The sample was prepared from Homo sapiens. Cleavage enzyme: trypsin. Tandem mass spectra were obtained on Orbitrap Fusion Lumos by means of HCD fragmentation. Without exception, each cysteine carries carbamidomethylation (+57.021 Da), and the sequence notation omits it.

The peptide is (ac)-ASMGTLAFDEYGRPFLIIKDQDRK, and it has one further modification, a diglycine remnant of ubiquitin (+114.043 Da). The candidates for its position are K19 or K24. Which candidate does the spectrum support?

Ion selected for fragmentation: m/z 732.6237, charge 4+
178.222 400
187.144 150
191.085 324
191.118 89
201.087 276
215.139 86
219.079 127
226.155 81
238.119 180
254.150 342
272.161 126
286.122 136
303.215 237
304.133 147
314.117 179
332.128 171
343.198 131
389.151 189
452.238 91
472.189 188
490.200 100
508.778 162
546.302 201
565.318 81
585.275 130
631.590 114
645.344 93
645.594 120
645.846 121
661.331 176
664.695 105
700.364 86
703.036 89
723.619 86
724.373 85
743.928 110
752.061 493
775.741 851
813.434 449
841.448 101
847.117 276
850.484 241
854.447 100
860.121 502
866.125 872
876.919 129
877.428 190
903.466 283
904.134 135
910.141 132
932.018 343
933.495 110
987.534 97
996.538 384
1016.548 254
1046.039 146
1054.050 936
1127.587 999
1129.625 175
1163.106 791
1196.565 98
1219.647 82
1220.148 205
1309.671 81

Checked against y(2) at 303.215, y(4) at 546.302 and y(5) at 661.331: K19 fits, no fit for K24. (ac)-ASMGTLAFDEYGRPFLIIK(gg)DQDRK, modified at K19.

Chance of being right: 99%
Peak assignments: {"internal TL-28": 187.14, "internal SM-28": 191.09, "b(2)": 201.09, "internal TL": 215.14, "internal SM": 219.08, "internal GTL-18": 254.15, "internal GTL": 272.16, "y(2)": 303.22, "a(3)": 304.13, "b(3)-18": 314.12, "b(3)": 332.13, "internal GTLA": 343.20, "b(4)": 389.15, "y(6)(2+)": 452.24, "b(5)-18": 472.19, "b(5)": 490.20, "y(7)(2+)": 508.78, "y(4)": 546.30, "y(8)(2+)": 565.32, "b(6)-18": 585.28, "y(5)": 661.33, "y(15)(3+)": 664.70, "y(16)(3+)": 703.04, "y(11)(2+)": 743.93, "y(17)(3+)": 752.06, "y(18)(3+)": 775.74, "y(19)(3+)": 813.43, "y(20)(3+)": 847.12, "y(13)(2+)": 850.48, "y(21)(3+)": 866.13, "y(6)": 903.47, "y(14)(2+)": 932.02, "y(15)-18(2+)": 987.53, "y(15)(2+)": 996.54, "y(7)": 1016.55, "y(16)(2+)": 1054.05, "y(17)(2+)": 1127.59, "y(8)": 1129.63, "y(18)(2+)": 1163.11, "y(19)(2+)": 1219.65, "y(19)(2+) isotope": 1220.15}